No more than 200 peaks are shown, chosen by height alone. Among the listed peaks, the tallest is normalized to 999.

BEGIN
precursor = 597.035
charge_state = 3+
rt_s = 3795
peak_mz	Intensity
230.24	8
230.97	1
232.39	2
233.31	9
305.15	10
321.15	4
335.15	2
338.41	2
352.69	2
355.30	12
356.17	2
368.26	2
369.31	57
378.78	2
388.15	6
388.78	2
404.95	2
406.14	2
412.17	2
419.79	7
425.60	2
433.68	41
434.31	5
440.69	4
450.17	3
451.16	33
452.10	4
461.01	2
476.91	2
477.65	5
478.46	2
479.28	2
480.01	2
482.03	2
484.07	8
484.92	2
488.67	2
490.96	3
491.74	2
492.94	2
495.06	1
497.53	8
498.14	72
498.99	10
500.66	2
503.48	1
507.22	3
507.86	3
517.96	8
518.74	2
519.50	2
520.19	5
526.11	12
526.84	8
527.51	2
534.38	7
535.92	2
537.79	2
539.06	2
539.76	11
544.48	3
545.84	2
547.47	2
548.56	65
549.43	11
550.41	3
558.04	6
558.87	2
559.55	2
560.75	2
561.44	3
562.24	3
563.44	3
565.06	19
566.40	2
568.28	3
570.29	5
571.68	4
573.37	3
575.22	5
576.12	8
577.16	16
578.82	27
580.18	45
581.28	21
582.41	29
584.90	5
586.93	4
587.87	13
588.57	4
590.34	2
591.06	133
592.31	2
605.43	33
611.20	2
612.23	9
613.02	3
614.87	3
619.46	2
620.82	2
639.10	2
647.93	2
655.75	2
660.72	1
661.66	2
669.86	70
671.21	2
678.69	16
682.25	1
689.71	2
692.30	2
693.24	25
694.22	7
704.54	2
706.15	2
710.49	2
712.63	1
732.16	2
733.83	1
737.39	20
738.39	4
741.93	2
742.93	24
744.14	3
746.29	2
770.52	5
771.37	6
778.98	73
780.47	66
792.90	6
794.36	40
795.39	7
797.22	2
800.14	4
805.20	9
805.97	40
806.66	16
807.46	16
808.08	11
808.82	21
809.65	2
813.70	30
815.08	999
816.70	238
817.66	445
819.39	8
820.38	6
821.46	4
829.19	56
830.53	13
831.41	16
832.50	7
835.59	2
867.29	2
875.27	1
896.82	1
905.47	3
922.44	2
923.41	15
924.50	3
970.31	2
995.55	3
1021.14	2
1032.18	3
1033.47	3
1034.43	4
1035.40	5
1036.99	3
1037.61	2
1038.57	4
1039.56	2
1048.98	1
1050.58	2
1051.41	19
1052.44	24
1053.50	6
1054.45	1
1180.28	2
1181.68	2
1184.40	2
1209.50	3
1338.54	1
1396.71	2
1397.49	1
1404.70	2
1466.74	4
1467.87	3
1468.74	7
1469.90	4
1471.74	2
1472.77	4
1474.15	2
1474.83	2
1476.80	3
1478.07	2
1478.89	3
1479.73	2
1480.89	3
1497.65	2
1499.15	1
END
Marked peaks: 451.16 is y1, 580.18 is y2, 693.24 is y3, 794.36 is y4, 433.68 is b2^2+, 498.14 is b3^2+, 548.56 is b4^2+, 605.43 is b5^2+, 591.06 is prec-18^3+, 452.10 is y1 M+1, 581.28 is y2 M+1, 694.22 is y3 M+1, 795.39 is y4 M+1
Top hit: [+304.2071]-EK[+304.2071]ETLEK[+304.2071]
Certainty: good, 90%
Runners-up: [+304.2071]-K[+304.2071]ETIEEK[+304.2071], speculative, 10%
Modified residues: a TMTpro tag on the N-terminus, a TMTpro tag on K2 and a TMTpro tag on K7 | Molecular formula: C61[13C]21H140N12[15N]6O24 | Matched intensity: 15% | Bonds covered: 5 of 6 | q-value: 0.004 | Protein match: Coiled-coil domain-containing protein 186 (CCDC186, Q7Z3E2) | Position in protein: 328-334 | Protein's organism: Homo sapiens | Precursor neutral mass: 1788.083 Da

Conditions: Source species: Homo sapiens. Sample details: strain: THP-1; material: cells, anti-FLAG immunoprecipitate; treatment: anti-FLAG pull-down; mixed bait: parental, FLAG-KANSL2, FLAG-KANSL3, FLAG-KAT8. Digestion of the proteins employed trypsin. Fragmentation was carried out by CID, with Orbitrap Fusion Lumos as the instrument. Fragment masses are of low resolution, good to about 0.5 m/z.